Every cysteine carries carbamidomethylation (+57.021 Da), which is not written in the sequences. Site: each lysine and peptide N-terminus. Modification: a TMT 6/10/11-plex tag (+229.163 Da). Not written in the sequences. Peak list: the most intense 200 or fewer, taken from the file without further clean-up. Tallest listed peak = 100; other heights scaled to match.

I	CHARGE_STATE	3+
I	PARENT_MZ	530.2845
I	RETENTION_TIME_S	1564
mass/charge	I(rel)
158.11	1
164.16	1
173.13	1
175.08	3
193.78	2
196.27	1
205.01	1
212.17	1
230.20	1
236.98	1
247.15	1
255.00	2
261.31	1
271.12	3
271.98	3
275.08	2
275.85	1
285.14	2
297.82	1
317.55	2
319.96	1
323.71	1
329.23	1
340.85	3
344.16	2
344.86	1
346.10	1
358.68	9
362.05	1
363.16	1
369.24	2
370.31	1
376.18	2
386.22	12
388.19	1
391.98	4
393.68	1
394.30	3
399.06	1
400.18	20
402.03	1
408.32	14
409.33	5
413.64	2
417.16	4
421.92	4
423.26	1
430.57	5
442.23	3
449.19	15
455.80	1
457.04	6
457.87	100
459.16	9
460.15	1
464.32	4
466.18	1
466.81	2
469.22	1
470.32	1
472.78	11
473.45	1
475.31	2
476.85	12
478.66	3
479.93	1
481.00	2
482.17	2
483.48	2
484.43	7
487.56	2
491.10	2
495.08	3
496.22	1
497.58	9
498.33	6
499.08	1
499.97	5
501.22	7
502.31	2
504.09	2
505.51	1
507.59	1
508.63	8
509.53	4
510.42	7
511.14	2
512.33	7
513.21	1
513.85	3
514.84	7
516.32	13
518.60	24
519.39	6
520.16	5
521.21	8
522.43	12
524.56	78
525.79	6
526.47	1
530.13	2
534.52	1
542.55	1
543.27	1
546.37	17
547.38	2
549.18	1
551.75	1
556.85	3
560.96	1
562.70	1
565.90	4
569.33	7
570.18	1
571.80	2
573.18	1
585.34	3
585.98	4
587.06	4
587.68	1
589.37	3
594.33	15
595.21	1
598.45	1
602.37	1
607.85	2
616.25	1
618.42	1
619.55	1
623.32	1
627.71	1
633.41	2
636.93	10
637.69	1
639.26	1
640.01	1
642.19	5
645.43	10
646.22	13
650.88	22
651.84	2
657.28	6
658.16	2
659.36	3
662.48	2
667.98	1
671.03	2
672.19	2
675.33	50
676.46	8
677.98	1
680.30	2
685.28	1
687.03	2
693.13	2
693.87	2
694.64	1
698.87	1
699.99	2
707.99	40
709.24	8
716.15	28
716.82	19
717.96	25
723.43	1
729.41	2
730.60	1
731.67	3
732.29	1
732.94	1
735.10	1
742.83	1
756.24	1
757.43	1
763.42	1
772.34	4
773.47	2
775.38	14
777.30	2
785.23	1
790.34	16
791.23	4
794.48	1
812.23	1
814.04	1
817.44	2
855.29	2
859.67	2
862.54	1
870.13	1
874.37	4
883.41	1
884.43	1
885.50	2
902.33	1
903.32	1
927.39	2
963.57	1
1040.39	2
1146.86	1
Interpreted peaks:
m/z 175.08: y1
m/z 459.16: y4
m/z 546.37: y5
m/z 675.33: y6
m/z 790.34: y7
m/z 927.39: y8
m/z 464.32: y8^2
m/z 386.22: b1
m/z 662.48: b3
m/z 400.18: b4^2
m/z 457.87: b5^2
m/z 522.43: b6^2
m/z 565.90: b7^2
m/z 594.33: b8^2
m/z 650.88: b9^2
m/z 707.99: b10^2
m/z 645.43: b3-17
m/z 449.19: b5-17^2 or b5-18^2
m/z 524.56: p-18^3
m/z 460.15: y4+i
m/z 547.38: y5+i
m/z 676.46: y6+i
m/z 791.23: y7+i
Top candidate: RYLHDESGLNR
Reliability: 99%
Monoisotopic mass: 1587.8320 Da
Error: -0.2 ppm
Share of listed intensity explained: 45%
Bond coverage: 9 of 10
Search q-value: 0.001
Protein: Septin-2 (SEPTIN2, Q15019)
Observed mass: 1587.832 Da
Stretches of unproven order: Y2-L3

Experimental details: The sample was prepared from Homo sapiens. Experimental condition: fraction: 18. The proteins underwent trypsin digestion. Acquisition details: instrument Orbitrap Fusion Lumos, fragmentation CID. The fragment scans are low resolution (about ±0.5 m/z).